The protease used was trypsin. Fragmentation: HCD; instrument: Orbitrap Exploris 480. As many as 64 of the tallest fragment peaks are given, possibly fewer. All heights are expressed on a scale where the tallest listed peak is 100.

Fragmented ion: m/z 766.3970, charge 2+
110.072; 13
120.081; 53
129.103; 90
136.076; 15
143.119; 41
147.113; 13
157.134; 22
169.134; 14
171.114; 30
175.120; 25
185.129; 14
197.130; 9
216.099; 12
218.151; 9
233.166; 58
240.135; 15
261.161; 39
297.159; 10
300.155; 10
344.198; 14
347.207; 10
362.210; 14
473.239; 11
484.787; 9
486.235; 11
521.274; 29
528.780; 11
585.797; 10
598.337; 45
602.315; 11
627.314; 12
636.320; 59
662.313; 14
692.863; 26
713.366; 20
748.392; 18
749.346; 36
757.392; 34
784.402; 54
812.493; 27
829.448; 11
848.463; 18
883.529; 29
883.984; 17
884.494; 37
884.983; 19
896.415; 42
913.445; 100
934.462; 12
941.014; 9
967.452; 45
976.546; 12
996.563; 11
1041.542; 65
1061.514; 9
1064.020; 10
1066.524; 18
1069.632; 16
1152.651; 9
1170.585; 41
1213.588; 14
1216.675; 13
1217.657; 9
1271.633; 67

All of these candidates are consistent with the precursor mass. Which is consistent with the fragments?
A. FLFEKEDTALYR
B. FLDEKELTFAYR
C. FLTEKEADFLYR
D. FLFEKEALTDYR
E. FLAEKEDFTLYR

Choose C, FLTEKEADFLYR. Totals of matched b and y ions: 5 for A, 5 for B, 16 for C, 5 for D and 5 for E.

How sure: high
Annotated peaks:
y1: 175.120
y4: 598.337
y5: 713.366
y6: 784.402
y7: 913.445
y8: 1041.542
y8^2+: 521.274
y9: 1170.585
y9^2+: 585.797
y10: 1271.633
y10^2+: 636.320
y11^2+: 692.863
b2: 261.161
b3: 362.210
b6: 748.392
b8: 934.462
y7-NH3: 896.415
y10-H2O^2+: 627.314
b3-H2O: 344.198
b4-H2O: 473.239
a2: 233.166
prec-H2O^2+: 757.392
imm. F: 120.081
imm. Y: 136.076
Further peaks fit a co-eluting peptide: AVEYAKDHGLFVAFSAEDATR/3 at m/z 766.38, with b2 171.114, b3 300.155, y3 347.207, y6 662.313, y7 749.346, y9 967.452, y10 1066.524, y11 1213.588